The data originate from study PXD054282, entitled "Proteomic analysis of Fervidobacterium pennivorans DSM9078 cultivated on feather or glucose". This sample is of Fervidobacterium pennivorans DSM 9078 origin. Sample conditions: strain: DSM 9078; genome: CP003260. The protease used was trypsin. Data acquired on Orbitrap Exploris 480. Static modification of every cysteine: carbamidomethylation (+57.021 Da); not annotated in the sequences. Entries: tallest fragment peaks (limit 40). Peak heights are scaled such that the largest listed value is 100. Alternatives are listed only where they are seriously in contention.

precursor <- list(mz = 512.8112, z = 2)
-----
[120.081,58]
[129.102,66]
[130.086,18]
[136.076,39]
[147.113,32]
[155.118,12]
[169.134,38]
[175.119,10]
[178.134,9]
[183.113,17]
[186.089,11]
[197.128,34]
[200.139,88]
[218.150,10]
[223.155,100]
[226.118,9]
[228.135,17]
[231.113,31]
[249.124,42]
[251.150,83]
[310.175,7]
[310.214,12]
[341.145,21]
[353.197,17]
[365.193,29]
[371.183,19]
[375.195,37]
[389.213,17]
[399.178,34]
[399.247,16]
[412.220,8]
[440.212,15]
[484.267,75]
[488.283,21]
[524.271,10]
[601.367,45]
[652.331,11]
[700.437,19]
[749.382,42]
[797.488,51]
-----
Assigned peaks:
- y1 +K, 147.113
- y2 +A, 218.150
- y4 +GN, 389.213
- y5 +V, 488.283
- y6 +I, 601.367
- y7 +V, 700.437
- y8 +P, 797.488
- y8 2+, 399.247
- b2 +NL, 228.135
- y1-H2O, 129.102
- y1-NH3, 130.086
- a2, 200.139
- int LPV, 310.214
Ranked matches:
1. NLPVIVGNAK, 99%
Mods: none
Elemental formula: C46H81N13O13
From protein: Transglutaminase-like superfamily protein (Ferpe_0160, H9U9X0)
Position in protein: 137-146
Protein's organism: Fervidobacterium pennivorans
Neutral mass: 1023.608 Da